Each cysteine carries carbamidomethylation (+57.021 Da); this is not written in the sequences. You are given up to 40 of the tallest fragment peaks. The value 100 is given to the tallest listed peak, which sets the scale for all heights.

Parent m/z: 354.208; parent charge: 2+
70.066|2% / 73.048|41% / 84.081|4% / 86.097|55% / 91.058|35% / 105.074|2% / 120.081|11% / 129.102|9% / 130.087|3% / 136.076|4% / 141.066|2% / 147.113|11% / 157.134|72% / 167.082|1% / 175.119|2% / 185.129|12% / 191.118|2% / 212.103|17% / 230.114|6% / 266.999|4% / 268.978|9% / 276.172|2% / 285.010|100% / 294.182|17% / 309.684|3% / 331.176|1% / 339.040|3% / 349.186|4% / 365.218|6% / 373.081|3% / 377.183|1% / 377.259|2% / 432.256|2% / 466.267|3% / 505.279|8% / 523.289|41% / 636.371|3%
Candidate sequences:
- ALGTAFK: 99%
Elemental formula: C33H54N8O9; Bonds covered: 6 of 6; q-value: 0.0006; Source protein: 40S ribosomal protein S23 (SMACR_02312, A0A8S8ZYY4); Position in protein: 33-39; Organism: Sordaria macrospora; Measured neutral mass: 706.401 Da; Order not fixed by the main ion series: none
Fragment annotation:
147.113,y1
294.182,y2
365.218,y3
466.267,y4
523.289,y5
636.371,y6
185.129,b2
129.102,y1-H2O
130.087,y1-NH3
276.172,y2-H2O
505.279,y5-H2O
309.684,y6-H2O^2+
157.134,a2
212.103,internal-GTA-H2O
230.114,internal-GTA
377.183,internal-GTAF
84.081,K-NH3 immonium
86.097,L/I immonium
120.081,F immonium

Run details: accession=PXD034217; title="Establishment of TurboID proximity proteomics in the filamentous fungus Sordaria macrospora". Sample: Sordaria macrospora. Recorded for this sample: material: mycelium; medium: Sordaria Westergaard's medium with 50 nM biotin and 40 mg/L arginine; time: 4 days growth; treatment: biotin boost 10 µM, 30 min; extract: biotin affinity purification (Strep-Tactin). Proteins were digested with trypsin. Run on Q Exactive HF. The peak lists were processed by MaxQuant, which moves fragments of known charge to their 1+ m/z.